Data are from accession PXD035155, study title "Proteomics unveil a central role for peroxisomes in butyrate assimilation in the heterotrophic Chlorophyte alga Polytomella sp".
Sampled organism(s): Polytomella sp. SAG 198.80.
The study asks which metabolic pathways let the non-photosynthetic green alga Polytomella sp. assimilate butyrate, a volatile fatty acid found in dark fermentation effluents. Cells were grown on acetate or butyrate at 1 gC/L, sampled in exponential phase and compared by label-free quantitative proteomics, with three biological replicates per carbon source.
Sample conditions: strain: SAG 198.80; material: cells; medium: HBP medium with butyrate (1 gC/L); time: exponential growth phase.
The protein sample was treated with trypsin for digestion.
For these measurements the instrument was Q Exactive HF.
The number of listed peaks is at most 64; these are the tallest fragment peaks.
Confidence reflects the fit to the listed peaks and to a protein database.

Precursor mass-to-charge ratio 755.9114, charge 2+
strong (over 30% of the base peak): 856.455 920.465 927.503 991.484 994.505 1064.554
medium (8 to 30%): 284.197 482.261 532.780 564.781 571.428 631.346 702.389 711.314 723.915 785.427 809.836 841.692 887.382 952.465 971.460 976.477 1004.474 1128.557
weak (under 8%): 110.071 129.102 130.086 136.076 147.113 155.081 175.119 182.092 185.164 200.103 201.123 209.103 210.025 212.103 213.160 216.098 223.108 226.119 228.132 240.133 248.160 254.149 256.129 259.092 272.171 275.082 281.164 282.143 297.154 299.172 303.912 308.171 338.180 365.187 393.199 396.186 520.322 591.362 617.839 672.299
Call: VIAVHAAM[Oxidation]AGGTGLAR [0.99]
Chemical formula: C64H111N21O19S
Error: -0.2 ppm
Peak assignments: 175.119 (y1), 631.346 (y7), 702.389 (y8), 920.465 (y10), 991.484 (y11), 1128.557 (y12), 564.781 (y12^2), 213.160 (b2), 284.197 (b3), 520.322 (b5), 591.362 (b6), 994.505 (b11), 785.427 (y9-64), 927.503 (y11-64), 1064.554 (y12-64), 532.780 (y12-64^2), 185.164 (a2), 723.915 (prec-64^2), 216.098 (internal GGT), 308.171 (internal AVH), 110.071 (imm. H)